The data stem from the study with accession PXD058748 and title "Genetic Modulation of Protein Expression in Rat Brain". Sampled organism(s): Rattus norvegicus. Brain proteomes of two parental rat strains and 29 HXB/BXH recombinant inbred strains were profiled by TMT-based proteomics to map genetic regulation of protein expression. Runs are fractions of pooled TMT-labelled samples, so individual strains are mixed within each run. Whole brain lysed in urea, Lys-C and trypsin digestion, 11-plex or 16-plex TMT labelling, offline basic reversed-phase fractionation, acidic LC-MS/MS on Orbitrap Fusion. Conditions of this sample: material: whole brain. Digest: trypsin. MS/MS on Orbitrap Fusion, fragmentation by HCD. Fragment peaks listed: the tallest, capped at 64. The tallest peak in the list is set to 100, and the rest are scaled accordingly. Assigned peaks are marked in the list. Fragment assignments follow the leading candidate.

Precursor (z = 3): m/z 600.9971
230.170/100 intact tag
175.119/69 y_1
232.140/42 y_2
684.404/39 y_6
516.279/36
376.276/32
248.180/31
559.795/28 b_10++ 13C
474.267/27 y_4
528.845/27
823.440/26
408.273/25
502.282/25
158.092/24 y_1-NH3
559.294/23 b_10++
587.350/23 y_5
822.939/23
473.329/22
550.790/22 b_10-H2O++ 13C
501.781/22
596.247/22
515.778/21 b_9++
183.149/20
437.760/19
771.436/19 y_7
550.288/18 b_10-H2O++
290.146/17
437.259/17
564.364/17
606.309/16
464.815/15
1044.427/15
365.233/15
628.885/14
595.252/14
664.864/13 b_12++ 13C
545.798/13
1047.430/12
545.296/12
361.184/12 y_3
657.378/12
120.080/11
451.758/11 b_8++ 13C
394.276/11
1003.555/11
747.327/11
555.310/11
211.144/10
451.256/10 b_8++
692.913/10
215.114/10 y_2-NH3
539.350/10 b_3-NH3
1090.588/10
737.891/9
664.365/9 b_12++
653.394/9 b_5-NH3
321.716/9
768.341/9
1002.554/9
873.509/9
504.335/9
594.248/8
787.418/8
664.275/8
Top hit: (tmt)-RVAGGSGSESPLLEGR [near certain]
Chemical formula: C72[13C]4H130N23[15N]O26
Explained intensity: 44%
Order taken from the database: R1-S8